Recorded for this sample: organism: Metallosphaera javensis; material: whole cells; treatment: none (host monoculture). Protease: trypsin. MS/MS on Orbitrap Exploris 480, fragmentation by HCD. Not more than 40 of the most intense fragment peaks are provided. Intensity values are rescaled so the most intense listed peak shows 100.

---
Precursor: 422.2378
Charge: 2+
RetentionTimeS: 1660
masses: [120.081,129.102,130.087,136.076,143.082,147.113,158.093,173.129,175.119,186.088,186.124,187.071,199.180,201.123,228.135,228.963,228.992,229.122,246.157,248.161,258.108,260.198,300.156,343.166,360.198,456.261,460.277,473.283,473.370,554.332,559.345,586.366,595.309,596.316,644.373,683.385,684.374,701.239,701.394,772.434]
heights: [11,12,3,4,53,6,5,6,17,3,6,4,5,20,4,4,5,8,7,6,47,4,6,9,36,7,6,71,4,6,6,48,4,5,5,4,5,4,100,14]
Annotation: 175.119 [y1], 246.157 [y2], 360.198 [y3], 473.283 [y4], 586.366 [y5], 701.394 [y6], 772.434 [y7], 143.082 [b2], 258.108 [b3], 158.093 [y1-NH3], 456.261 [y4-NH3], 683.385 [y6-H2O], 684.374 [y6-NH3], 186.088 [int(NA)], 187.071 [int(AD)], 228.135 [int(LN)], 300.156 [int(ADL)]
What it could be:
#1 AADLLNAR [99%]
Monoisotopic mass: 842.4610 Da; Error: +0.0 ppm; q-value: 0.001; Observed mass: 842.461 Da; Stretches of unproven order: none